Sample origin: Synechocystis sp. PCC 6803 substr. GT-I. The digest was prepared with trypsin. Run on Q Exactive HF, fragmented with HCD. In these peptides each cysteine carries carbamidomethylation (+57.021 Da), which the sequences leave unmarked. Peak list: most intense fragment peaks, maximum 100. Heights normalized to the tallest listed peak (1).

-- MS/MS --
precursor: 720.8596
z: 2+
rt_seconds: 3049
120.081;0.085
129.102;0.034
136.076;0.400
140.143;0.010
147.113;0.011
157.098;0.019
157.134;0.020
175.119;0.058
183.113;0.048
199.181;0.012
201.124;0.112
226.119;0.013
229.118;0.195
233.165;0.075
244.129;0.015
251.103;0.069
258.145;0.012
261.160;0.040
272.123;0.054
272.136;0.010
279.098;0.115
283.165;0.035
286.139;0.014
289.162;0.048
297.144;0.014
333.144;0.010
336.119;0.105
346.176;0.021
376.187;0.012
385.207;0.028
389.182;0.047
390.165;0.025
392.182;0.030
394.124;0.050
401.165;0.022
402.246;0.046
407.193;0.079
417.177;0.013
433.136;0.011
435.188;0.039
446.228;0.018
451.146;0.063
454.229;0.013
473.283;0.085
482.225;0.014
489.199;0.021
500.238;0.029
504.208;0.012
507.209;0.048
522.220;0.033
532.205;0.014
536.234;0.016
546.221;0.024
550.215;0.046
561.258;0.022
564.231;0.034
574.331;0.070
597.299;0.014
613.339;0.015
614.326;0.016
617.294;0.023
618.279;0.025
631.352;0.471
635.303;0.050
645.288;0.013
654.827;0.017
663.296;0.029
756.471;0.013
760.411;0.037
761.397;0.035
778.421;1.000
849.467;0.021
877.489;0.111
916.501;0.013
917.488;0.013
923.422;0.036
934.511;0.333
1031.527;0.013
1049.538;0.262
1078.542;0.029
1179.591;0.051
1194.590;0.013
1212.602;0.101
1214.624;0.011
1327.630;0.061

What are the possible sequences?
1. LDYDGVFGTALNR	high, 99%

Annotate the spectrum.
175.12 = y1 +R; 289.16 = y2 +N; 402.25 = y3 +L; 473.28 = y4 +A; 574.33 = y5 +T; 631.35 = y6 +G; 778.42 = y7 +F; 877.49 = y8 +V; 934.51 = y9 +G; 1049.54 = y10 +D; 1212.60 = y11 +Y; 1327.63 = y12 +D; 229.12 = b2 +LD; 392.18 = b3 +Y; 507.21 = b4 +D; 564.23 = b5 +G; 663.30 = b6 +V; 272.14 = y2-17; 613.34 = y6-18; 614.33 = y6-17; 760.41 = y7-18; 761.40 = y7-17; 916.50 = y9-18; 917.49 = y9-17; 1031.53 = y10-18; 1194.59 = y11-18; 489.20 = b4-18; 546.22 = b5-18; 645.29 = b6-18; 201.12 = a2; 536.23 = a5; 635.30 = a6; 129.10 = int GV-28; 157.10 = int GV; 251.10 = int DY-28; 272.12 = int DGV; 279.10 = int DY; 336.12 = int YDG; 394.12 = int DYD; 435.19 = int YDGV; 451.15 = int DYDG; 120.08 = immonium F; 136.08 = immonium Y

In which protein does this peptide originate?
Sulfolipid biosynthesis protein SqdB (sqdB, P73128), residues 229 to 241.